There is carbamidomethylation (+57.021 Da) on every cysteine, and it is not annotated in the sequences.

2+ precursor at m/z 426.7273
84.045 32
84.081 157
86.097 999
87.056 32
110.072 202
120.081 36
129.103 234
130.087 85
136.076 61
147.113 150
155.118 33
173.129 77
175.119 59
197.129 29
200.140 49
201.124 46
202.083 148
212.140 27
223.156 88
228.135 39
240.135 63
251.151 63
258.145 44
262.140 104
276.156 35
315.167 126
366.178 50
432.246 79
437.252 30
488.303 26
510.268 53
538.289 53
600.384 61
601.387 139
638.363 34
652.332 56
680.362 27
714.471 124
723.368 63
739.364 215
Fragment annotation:
| m/z | ion |
|---|---|
| 147.113 | y1+ +K |
| 538.289 | y4+ +YN(deam)I |
| 652.332 | y5+ +N |
| 739.364 | y6+ +S |
| 201.124 | b2+ +IS |
| 315.167 | b3+ +N |
| 129.103 | y1-H2O+ |
| 130.087 | y1-NH3+ |
| 173.129 | a2+ |
| 202.083 | internal SN |
| 84.081 | K-NH3 immonium |
| 86.097 | L/I immonium |
| 87.056 | N immonium |
| 136.076 | Y immonium |
Candidates, best first:
#1 ISNYN(deam)IK - 95%
Mods: deamidation on N5
Monoisotopic mass: 851.4389 Da
Error: +1.4 ppm
Explained intensity: 61%
Bonds covered: 4 of 6
Observed mass: 851.440 Da
Order not shown by the fragments: Y4-I6

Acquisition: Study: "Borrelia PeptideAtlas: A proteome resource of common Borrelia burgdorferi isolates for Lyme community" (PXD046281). This sample is of Borreliella burgdorferi origin. Sample details: run type: fraction series; strain: B31-5A4; extract: total proteome, high pH reversed-phase fractionation; fraction: fraction 10.